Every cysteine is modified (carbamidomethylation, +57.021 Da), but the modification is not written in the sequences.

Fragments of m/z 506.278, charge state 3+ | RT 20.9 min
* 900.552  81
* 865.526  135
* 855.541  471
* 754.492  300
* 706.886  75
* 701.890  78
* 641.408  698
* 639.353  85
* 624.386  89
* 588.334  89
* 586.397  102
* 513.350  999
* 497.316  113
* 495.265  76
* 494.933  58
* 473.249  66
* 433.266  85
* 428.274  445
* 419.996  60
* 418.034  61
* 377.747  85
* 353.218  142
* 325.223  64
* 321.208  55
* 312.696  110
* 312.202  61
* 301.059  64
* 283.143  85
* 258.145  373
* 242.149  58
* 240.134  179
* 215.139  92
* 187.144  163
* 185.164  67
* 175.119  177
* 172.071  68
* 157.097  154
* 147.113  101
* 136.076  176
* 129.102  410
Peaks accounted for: y(1)-H2O at 129.10; immonium Y at 136.08; y(7) at 865.53; y(1) at 147.11; y(9)++ at 588.33; y(7)++ at 433.27; y(12)++ at 701.89; b(2) at 172.07
Assignment: NGGLYFPKDHLKK
Posterior probability: 90%
Mods: none
Calculated monoisotopic mass: 1515.8198 Da
Share of listed intensity explained: 17%
Source protein: Glycine amidinotransferase, mitochondrial (Gatm, Q9D964)
Protein's organism: Mus musculus
Precursor neutral mass: 1515.812 Da
Order not shown by the fragments: G3-L4, Y5-F6, P7-K12

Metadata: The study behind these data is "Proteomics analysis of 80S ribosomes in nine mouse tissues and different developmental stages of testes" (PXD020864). Biological source: Mus musculus. The study profiles the protein composition of 80S monosomes purified from nine adult mouse tissues to look for tissue-specific ribosome heterogeneity. It also profiles testes at 1, 2, 3 and 4 weeks after birth to follow ribosome composition during testis development. Proteolytic enzyme: trypsin. MS/MS on Orbitrap Fusion Lumos, fragmentation by HCD.